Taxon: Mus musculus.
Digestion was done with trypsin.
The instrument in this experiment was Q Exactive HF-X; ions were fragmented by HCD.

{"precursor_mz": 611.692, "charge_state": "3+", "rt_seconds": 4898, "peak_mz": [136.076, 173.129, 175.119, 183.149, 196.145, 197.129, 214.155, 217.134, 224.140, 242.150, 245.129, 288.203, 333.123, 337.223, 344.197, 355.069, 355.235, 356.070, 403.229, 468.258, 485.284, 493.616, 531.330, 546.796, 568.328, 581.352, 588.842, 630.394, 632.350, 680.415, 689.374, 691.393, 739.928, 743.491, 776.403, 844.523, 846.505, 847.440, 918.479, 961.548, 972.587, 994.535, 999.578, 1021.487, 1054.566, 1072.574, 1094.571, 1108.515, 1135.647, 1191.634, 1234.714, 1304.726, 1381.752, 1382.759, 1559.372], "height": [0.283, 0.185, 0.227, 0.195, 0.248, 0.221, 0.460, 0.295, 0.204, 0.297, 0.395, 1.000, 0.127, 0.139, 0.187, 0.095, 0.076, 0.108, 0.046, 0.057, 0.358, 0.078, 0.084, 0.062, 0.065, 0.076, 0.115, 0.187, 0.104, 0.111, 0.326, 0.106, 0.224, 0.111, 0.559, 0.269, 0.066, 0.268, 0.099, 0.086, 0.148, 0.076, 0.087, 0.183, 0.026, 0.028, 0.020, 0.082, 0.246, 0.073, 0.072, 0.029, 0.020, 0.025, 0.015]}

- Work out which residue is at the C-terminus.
  Arginine (R)

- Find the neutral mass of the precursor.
  1832.054 Da, calculated as (m/z − 1.00728) × 3.

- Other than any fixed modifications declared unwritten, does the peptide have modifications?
  Negative.

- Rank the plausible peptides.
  {"QILPFVYQTIVKDIR": "confident, 99%"}

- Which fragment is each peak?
  y2 (288.203), a2 (214.155), int. PF (245.129), b2 (242.150), int. PF-CO (217.134), Imm-Y (136.076), y7 (844.523), y9 (1135.647), y1 (175.119), y12^2 (739.928), b2-H2O (224.140), int. PFV (344.197), y5 (630.394), y8 (972.587), b3-H2O (337.223), b6-H2O (680.415), y11^2 (691.393), y4 (531.330), y12^3 (493.616), b3 (355.235), b5-H2O (581.352), y10 (1234.714), y9^2 (568.328), y3 (403.229), b9-H2O (1072.574)